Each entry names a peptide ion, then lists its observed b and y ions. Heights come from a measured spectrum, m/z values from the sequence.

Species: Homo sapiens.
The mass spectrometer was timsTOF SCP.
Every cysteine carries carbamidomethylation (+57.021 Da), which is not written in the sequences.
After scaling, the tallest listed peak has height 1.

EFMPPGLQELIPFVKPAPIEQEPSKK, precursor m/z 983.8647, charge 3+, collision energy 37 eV
[277.1183 0.75] b2,
[408.1588 0.44] b3,
[459.2926 1.00] y4,
[528.2902 0.19] y9++,
[602.2643 0.25] b5,
[612.3351 0.60] y11++,
[676.3826 0.98] y12++,
[772.3698 0.61] b7,
[799.4510 0.17] y14++,
[847.9774 0.67] y15++,
[1055.5731 0.08] y9,
[1146.1541 0.21] y20++,
[1223.1913 0.62] y22++,
[1255.6392 0.45] b11,
[1271.7177 0.63] y23++,
[1294.6771 0.62] b23++

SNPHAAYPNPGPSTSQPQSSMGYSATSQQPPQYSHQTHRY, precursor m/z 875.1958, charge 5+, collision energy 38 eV
[338.1823 0.47] y2,
[419.6957 0.63] b8++,
[436.1939 0.60] b4,
[476.7172 0.60] b9++,
[507.2310 0.58] b5,
[525.2436 0.60] b10++,
[546.2545 0.72] y8++,
[553.7543 0.71] b11++,
[576.2889 0.59] y4,
[578.2681 0.72] b6,
[645.7968 0.99] b13++,
[658.8102 0.77] y10++,
[704.3475 0.06] y5,
[707.3365 0.64] y11++,
[741.3315 0.37] b7,
[803.8658 0.50] b16++,
[835.3951 0.80] y13++,
[838.3842 0.26] b8,
[878.9111 0.21] y14++,
[916.4216 0.33] b18++,
[928.4384 0.53] y7,
[929.4350 1.00] y15++,
[952.4272 0.12] b9,
[964.9536 0.51] y16++,
[1008.4695 0.66] y17++,
[1090.0012 0.48] y18++,
[1091.5017 0.33] y8,
[1106.5013 0.61] b11,
[1118.5120 0.53] y19++,
[1184.0322 0.43] y20++

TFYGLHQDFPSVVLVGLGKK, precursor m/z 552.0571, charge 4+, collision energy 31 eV
[275.2078 0.62] y2,
[301.2052 1.00] y6++,
[332.2292 0.48] y3,
[357.7473 0.64] y7++,
[407.2815 0.91] y8++,
[445.3133 0.32] y4,
[469.2082 0.42] b4,
[481.7220 0.41] b8++,
[502.3347 0.92] y5,
[601.4032 0.62] y6,
[603.7825 0.69] b10++,
[714.4872 0.29] y7,
[719.3511 0.58] b6,
[746.3670 0.34] b13++,
[813.5557 0.32] y8,
[847.4097 0.18] b7,
[912.6241 0.08] y9,
[962.4366 0.12] b8,
[999.6561 0.39] y10,
[1109.5051 0.55] b9

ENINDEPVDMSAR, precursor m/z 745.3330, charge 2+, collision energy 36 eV
[244.0928 0.61] b2,
[246.1561 0.35] y2,
[333.1881 0.60] y3,
[357.1768 0.22] b3,
[464.2286 0.41] y4,
[471.2198 0.03] b4,
[579.2555 0.33] y5,
[586.2467 0.15] b5,
[678.3239 0.32] y6,
[715.2893 0.30] b6,
[775.3767 1.00] y7,
[812.3421 0.24] b7,
[904.4193 0.29] y8,
[911.4105 0.15] b8,
[1019.4462 0.58] y9,
[1133.4891 0.24] y10,
[1246.5732 0.17] y11

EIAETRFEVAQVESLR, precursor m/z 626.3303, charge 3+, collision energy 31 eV
[288.2030 0.73] y2,
[504.2776 1.00] y4,
[603.3461 0.44] y5,
[717.8886 0.59] y12++,
[731.4046 0.73] y6,
[782.4099 0.93] y13++,
[802.4418 0.76] y7,
[817.9285 0.66] y14++,
[874.4705 0.77] y15++

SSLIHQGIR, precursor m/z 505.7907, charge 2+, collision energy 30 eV
[288.1554 0.15] b3,
[345.2245 0.52] y3,
[473.2831 0.65] y4,
[610.3420 0.88] y5,
[723.4260 0.82] y6,
[836.4625 1.00] b8

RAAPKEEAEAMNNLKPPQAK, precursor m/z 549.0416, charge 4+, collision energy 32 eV
[299.1826 0.30] b3,
[391.7114 0.57] b7++,
[443.2613 0.55] y4,
[524.3303 0.33] b5,
[527.2698 0.68] b10++,
[540.3140 0.58] y5,
[606.3319 1.00] y11++,
[649.8115 0.58] b12++,
[668.4090 0.43] y6,
[782.4155 0.27] b7,
[895.5359 0.38] y8

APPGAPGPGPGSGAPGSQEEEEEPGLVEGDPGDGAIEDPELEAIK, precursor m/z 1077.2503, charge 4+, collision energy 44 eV
[260.1969 0.56] y2,
[323.1714 0.46] b4,
[331.2340 0.74] y3,
[394.2085 1.00] b5,
[400.2316 0.65] y7++,
[460.2766 0.35] y4,
[491.2613 0.19] b6,
[548.2827 0.35] b7,
[573.3607 0.59] y5,
[578.8084 0.41] y10++,
[614.3270 0.74] y11++,
[642.8377 0.37] y12++,
[702.3569 0.27] b9,
[777.3883 0.78] y15++,
[799.4560 0.56] y7,
[834.9018 0.58] y16++,
[856.4312 0.59] b11,
[863.4125 0.59] y17++,
[914.4829 0.79] y8,
[927.9338 0.46] y18++,
[943.4632 0.46] b12,
[977.4680 0.11] y19++,
[1000.4847 0.30] b13,
[1043.5255 0.69] y9,
[1071.5217 0.60] b14,
[1111.0471 0.44] y22++,
[1156.6096 0.29] y10,
[1284.6682 0.22] y12,
[1312.6281 0.43] b17,
[1553.7693 0.31] y15

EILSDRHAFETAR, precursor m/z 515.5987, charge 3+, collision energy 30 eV
[243.1339 0.13] b2,
[246.1561 0.12] y2,
[347.2037 0.41] y3,
[416.2090 0.44] y7++,
[426.2221 0.32] b7++,
[461.7407 0.35] b8++,
[476.2463 0.33] y4,
[494.2596 0.40] y8++,
[551.7731 0.36] y9++,
[558.2770 0.03] b5,
[595.2891 0.68] y10++,
[623.3148 0.34] y5,
[650.3200 0.13] b11++,
[651.8311 1.00] y11++,
[694.3519 0.22] y6,
[708.3731 0.24] y12++,
[714.3781 0.35] b6,
[831.4108 0.20] y7,
[851.4370 0.18] b7

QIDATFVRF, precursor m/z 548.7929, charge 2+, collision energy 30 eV
[322.1874 0.40] y2,
[421.2558 0.24] y3,
[428.2140 0.50] b4,
[529.2617 0.39] b5,
[568.3242 0.92] y4,
[669.3719 1.00] y5,
[740.4090 0.83] y6,
[855.4359 0.85] y7,
[968.5200 0.31] y8